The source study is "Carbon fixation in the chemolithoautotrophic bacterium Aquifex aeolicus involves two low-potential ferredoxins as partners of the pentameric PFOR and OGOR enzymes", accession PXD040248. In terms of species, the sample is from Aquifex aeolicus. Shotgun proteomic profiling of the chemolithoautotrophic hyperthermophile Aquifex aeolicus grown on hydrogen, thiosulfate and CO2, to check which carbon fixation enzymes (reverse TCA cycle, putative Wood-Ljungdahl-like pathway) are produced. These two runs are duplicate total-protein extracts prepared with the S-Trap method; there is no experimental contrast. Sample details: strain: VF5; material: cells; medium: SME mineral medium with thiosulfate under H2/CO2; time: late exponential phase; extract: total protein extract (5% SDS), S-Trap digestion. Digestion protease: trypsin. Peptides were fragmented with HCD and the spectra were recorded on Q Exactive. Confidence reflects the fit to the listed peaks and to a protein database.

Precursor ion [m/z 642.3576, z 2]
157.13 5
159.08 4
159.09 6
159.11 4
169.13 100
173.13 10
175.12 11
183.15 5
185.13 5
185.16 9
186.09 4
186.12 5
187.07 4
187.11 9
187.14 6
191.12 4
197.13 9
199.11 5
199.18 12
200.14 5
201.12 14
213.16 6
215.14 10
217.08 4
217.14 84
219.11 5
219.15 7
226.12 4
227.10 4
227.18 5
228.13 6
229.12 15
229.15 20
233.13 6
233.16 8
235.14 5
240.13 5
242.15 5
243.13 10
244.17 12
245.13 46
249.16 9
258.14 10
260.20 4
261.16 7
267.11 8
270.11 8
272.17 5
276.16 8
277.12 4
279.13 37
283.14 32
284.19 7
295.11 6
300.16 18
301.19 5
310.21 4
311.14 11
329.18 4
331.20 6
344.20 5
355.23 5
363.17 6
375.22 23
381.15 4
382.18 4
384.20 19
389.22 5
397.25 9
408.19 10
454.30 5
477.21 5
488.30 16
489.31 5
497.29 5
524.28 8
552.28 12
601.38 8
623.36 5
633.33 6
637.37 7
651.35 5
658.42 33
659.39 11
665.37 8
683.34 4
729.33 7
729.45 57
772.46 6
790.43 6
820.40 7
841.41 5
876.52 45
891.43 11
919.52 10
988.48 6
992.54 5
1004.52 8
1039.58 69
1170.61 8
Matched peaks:
276.16: y2
375.22: y3
488.30: y4
601.38: y5
658.42: y6
729.45: y7
876.52: y8
1039.58: y9
1170.61: y10
245.13: b2
408.19: b3
258.14: y2-H2O
217.14: a2
242.15: internal AGL
284.19: internal GLI
355.23: internal AGLI
389.22: internal FAGL
Possible sequences:
1. LMYFAGLIVEK: 99%
Modifications: none; Monoisotopic mass: 1282.6995 Da; Precursor error: +0.9 ppm; Share of listed intensity explained: 37%; Backbone bonds with an ion: 9 of 10; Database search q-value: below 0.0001; Taxon: Aquifex aeolicus; Precursor neutral mass: 1282.701 Da; Order not shown by the fragments: E10-K11
Apparently also in the isolation window: NEHPQTIALFLSQLSPK, 3+, precursor 641.68. Ions: y2 244.17, y3 331.20, b3 381.15, y7 772.46, b7 820.40, b8 891.43, y8 919.52, b9 1004.52